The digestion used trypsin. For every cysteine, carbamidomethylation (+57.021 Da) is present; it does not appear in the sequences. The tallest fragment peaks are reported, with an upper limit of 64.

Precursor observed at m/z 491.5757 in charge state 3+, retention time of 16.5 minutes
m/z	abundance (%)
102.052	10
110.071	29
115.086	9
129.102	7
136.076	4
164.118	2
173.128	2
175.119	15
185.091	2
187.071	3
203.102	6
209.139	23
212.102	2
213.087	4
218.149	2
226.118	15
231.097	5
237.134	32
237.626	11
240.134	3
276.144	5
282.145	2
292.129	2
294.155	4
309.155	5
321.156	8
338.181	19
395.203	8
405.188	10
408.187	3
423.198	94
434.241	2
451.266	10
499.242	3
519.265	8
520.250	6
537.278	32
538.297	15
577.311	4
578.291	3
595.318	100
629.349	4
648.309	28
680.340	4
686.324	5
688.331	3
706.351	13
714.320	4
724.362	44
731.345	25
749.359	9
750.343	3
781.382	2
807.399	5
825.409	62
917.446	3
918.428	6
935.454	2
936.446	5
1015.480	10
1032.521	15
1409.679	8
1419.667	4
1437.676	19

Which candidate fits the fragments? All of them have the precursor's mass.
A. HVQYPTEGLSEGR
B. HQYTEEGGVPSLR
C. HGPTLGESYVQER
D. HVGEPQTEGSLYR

The answer is D. b and y ions matched: 2 for A, 1 for B, 3 for C and 14 for D.

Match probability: 99%
Matched peaks: 110.071 immonium H, 136.076 immonium Y, 175.119 y1, 187.071 GE internal, 203.102 TE-CO internal, 209.139 a2, 212.102 b4++, 213.087 TE-H2O internal, 226.118 PQ internal, 231.097 TE internal, 237.134 b2, 276.144 b3-H2O, 294.155 b3, 321.156 y2-NH3, 338.181 y2, 395.203 a4, 405.188 b4-H2O, 423.198 b4, 434.241 y3-NH3, 451.266 y3, 520.250 b5, 538.297 y4, 577.311 y5-H2O, 578.291 y5-NH3, 595.318 y5, 648.309 b6, 706.351 y6-H2O, 724.362 y6, 731.345 b7-H2O, 749.359 b7, 807.399 y7-H2O, 825.409 y7, 935.454 y8-H2O, 936.446 y8-NH3